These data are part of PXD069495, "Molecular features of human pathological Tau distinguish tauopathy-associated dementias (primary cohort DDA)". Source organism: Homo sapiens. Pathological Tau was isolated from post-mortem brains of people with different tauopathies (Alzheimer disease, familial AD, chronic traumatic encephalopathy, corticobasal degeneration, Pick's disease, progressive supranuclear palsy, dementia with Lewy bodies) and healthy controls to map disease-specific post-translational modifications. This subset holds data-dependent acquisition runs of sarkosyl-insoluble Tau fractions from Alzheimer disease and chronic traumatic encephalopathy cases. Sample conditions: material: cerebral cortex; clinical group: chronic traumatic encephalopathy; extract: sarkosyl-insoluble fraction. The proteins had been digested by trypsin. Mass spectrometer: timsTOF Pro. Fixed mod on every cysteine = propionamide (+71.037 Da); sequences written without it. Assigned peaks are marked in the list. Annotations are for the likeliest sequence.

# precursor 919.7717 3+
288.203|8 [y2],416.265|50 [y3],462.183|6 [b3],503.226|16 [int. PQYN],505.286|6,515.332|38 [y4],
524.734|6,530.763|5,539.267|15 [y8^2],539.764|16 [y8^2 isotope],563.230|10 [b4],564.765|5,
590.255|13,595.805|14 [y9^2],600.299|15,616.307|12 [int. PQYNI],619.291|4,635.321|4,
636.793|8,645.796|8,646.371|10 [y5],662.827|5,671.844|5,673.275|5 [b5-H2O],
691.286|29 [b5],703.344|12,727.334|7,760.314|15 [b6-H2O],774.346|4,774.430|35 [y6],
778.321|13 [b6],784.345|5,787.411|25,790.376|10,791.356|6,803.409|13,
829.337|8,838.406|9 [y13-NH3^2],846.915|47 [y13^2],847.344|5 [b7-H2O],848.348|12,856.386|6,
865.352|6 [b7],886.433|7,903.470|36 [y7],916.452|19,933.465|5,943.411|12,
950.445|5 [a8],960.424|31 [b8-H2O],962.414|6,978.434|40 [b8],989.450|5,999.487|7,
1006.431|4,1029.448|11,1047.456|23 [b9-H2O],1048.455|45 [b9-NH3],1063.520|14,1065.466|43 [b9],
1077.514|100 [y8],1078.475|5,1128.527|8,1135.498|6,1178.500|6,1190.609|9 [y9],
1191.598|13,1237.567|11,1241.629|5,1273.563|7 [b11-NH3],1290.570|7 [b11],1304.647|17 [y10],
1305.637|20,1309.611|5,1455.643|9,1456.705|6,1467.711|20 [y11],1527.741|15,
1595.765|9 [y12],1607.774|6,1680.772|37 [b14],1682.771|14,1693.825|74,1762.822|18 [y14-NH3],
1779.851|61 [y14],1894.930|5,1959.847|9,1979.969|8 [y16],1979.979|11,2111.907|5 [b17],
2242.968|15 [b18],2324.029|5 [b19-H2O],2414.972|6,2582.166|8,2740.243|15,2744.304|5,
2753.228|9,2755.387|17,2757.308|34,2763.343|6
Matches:
  WTCTQSSISPQYNICEQMVQIR (prob. 0.99)
Calculated mass: 2756.2720 Da | Explained intensity: 59% | Bonds covered: 18 of 21 | Taxon: Homo sapiens | Observed mass: 2756.293 Da